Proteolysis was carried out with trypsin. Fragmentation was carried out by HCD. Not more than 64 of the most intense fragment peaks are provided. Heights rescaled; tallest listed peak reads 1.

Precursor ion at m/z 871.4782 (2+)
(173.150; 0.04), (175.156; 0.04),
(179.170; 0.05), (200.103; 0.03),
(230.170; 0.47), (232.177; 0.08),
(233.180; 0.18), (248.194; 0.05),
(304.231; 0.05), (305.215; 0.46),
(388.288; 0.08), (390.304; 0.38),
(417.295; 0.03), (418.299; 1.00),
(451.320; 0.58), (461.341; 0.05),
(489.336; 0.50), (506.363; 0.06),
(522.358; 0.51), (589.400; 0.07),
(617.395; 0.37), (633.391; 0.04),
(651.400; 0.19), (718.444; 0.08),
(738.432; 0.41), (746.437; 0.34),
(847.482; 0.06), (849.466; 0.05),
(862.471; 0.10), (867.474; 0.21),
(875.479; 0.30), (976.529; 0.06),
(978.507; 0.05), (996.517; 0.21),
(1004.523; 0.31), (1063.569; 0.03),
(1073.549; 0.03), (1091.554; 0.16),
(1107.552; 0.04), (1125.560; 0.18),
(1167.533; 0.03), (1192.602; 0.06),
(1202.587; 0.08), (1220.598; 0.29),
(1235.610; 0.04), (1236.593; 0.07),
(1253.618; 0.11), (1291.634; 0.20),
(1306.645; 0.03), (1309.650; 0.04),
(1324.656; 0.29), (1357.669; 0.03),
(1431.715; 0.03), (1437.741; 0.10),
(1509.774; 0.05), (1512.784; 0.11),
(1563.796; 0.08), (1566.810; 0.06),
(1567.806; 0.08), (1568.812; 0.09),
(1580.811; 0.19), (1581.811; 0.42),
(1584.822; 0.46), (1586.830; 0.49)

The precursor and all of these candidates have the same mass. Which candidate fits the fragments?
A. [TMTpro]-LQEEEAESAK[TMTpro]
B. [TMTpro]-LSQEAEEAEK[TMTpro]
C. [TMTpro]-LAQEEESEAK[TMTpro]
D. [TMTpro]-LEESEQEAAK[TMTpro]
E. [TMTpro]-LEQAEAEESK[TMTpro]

C, i.e. [TMTpro]-LAQEEESEAK[TMTpro].

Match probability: 99%
Labelled peaks: internal-AQ (200.10), intact tag (305.22), a1+ (390.30), b1+ (418.30), y1+ (451.32), a2+ (461.34), b2+ (489.34), y2+ (522.36), a3+ (589.40), b3+ (617.40), y3-H2O+ (633.39), y3+ (651.40), a4+ (718.44), y4+ (738.43), b4+ (746.44), a5+ (847.48), y5-H2O+ (849.47), precursor-H2O++ (862.47), y5+ (867.47), b5+ (875.48), a6+ (976.53), y6-H2O+ (978.51), y6+ (996.52), b6+ (1004.52), b7-H2O+ (1073.55), b7+ (1091.55), y7-H2O+ (1107.55), y7+ (1125.56), a8+ (1192.60), b8-H2O+ (1202.59), b8+ (1220.60), y8-H2O+ (1235.61), y8-NH3+ (1236.59), y8+ (1253.62), b9+ (1291.63), y9-H2O+ (1306.65), y9+ (1324.66)